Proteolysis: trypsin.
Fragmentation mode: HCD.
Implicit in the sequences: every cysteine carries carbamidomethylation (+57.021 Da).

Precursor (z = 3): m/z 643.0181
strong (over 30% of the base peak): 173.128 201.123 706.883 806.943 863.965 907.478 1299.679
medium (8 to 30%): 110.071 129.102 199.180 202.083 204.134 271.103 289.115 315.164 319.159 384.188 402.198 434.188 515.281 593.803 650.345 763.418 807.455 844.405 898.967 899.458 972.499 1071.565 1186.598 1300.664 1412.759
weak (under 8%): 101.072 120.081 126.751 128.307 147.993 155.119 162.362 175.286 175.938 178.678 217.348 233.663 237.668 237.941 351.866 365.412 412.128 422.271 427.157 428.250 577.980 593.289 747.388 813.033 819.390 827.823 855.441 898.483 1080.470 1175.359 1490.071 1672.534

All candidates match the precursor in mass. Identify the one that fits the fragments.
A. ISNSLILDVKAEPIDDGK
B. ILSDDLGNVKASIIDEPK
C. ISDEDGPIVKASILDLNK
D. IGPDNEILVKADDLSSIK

A, namely ISNSLILDVKAEPIDDGK.

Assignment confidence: 99%
Matched peaks: {"y2": 204.134, "y3": 319.159, "y4": 434.188, "y8": 844.405, "y9": 972.499, "y10": 1071.565, "y11": 1186.598, "y11(2+)": 593.803, "y12": 1299.679, "y12(2+)": 650.345, "y13": 1412.759, "y13(2+)": 706.883, "y14(2+)": 763.418, "y15(2+)": 806.943, "y16(2+)": 863.965, "y17(2+)": 907.478, "b2": 201.123, "b3": 315.164, "b4": 402.198, "b5": 515.281, "y1-H2O": 129.102, "y16-NH3(2+)": 855.441, "y17-H2O(2+)": 898.483, "y17-NH3(2+)": 898.967, "b4-H2O": 384.188, "a2": 173.128, "int(SN)": 202.083, "int(SNS-H2O)": 271.103, "int(SNS)": 289.115, "int(NSLI)": 428.250}